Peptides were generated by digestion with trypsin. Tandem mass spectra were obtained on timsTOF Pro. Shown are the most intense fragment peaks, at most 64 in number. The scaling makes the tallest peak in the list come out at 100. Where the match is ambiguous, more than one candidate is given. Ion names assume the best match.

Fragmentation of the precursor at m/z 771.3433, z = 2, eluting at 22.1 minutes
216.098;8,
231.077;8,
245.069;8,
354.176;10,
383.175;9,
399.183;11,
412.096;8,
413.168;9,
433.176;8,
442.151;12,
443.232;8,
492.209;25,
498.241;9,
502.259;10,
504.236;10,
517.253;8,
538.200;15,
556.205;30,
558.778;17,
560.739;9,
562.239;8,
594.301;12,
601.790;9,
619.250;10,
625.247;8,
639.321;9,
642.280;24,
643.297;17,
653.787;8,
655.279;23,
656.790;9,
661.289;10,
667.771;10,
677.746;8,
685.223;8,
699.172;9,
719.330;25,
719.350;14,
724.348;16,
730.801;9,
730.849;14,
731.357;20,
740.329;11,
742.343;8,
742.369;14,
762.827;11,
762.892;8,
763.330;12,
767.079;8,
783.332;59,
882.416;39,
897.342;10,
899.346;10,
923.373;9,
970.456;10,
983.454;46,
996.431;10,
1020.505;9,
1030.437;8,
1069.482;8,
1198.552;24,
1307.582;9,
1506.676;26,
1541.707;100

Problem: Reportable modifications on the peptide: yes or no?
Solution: Yes, the peptide carries oxidation on M11 and oxidation on M12.

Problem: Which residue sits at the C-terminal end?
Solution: Lysine, i.e. K.

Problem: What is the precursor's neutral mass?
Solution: In daltons, 1540.672, from (m/z − 1.00728) × 2.

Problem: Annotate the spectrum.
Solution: 556.21 [y4] | 655.28 [y5] | 783.33 [y6] | 882.42 [y7] | 983.45 [y8] | 1198.55 [y10] | 492.21 [y4-CH4SO] | 538.20 [y4-H2O] | 1020.51 [y9-CH4SO] | 642.28 [b6-H2O] | 762.83 [p-NH3²⁺] | 763.33 [p-NH3²⁺+i]

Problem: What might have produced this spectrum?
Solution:
  VDENTTVQVDM(ox)M(ox)K (prob. 99%)

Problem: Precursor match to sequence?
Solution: By calculation the m/z is 771.3447, which means an error of -1.9 ppm.